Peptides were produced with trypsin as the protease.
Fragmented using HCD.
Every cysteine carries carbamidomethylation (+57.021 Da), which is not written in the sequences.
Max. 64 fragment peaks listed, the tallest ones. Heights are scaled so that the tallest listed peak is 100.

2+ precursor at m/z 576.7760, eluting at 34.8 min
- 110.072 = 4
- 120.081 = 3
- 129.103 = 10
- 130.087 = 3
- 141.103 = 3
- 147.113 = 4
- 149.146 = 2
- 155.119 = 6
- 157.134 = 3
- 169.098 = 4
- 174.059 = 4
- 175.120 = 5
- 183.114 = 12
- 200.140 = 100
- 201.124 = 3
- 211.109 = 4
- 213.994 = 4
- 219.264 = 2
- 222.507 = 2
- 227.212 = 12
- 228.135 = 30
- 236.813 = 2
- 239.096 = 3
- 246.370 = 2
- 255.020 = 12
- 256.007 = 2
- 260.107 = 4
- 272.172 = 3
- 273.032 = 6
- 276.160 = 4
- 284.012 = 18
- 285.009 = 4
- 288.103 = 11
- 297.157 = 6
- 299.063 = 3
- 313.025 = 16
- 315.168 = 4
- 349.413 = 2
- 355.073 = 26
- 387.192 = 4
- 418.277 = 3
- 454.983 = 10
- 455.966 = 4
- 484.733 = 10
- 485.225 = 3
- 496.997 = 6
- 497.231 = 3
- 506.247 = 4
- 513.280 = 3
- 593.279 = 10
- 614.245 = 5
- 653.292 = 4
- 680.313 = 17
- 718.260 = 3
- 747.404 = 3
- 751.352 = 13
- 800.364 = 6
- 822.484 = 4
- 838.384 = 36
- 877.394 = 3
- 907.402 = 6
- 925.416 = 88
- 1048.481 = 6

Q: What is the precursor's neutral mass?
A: Neutral mass: 1151.537 Da; formula: (m/z − 1.00728) × 2.

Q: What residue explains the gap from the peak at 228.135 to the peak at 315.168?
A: The distance between the peaks is 87.033, which fits the residue mass of serine (S), 87.032.

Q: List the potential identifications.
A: NLSSASSTEEK - 99%

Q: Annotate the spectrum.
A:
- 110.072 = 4 ?
- 120.081 = 3 ?
- 129.103 = 10 y1-H2O+
- 130.087 = 3 y1-NH3+
- 141.103 = 3 ?
- 147.113 = 4 y1+
- 149.146 = 2 ?
- 155.119 = 6 ?
- 157.134 = 3 ?
- 169.098 = 4 ?
- 174.059 = 4 ?
- 175.120 = 5 ?
- 183.114 = 12 internal LS-H2O
- 200.140 = 100 a2+
- 201.124 = 3 internal LS
- 211.109 = 4 b2-NH3+
- 213.994 = 4 ?
- 219.264 = 2 ?
- 222.507 = 2 ?
- 227.212 = 12 ?
- 228.135 = 30 b2+
- 236.813 = 2 ?
- 239.096 = 3 ?
- 246.370 = 2 ?
- 255.020 = 12 ?
- 256.007 = 2 ?
- 260.107 = 4 ?
- 272.172 = 3 ?
- 273.032 = 6 ?
- 276.160 = 4 y2+
- 284.012 = 18 ?
- 285.009 = 4 ?
- 288.103 = 11 ?
- 297.157 = 6 b3-H2O+
- 299.063 = 3 ?
- 313.025 = 16 ?
- 315.168 = 4 b3+
- 349.413 = 2 ?
- 355.073 = 26 ?
- 387.192 = 4 y3-H2O+
- 418.277 = 3 ?
- 454.983 = 10 ?
- 455.966 = 4 ?
- 484.733 = 10 ?
- 485.225 = 3 ?
- 496.997 = 6 ?
- 497.231 = 3 ?
- 506.247 = 4 y4+
- 513.280 = 3 ?
- 593.279 = 10 y5+
- 614.245 = 5 ?
- 653.292 = 4 ?
- 680.313 = 17 y6+
- 718.260 = 3 ?
- 747.404 = 3 ?
- 751.352 = 13 y7+
- 800.364 = 6 ?
- 822.484 = 4 ?
- 838.384 = 36 y8+
- 877.394 = 3 b9+
- 907.402 = 6 y9-H2O+
- 925.416 = 88 y9+
- 1048.481 = 6 ?

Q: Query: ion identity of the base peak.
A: The signal at m/z 200.140 corresponds to a2+, namely the first 2 residues (NL), charge 1+, minus CO.

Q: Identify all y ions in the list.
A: y1, y2, y4, y5, y6, y7, y8 and y9.

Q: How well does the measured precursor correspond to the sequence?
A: Error in ppm: +5.9 (calculated m/z 576.7726).

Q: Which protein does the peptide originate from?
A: Nucleoplasmin-2 (NPM2, Q86SE8), residues 2 to 12.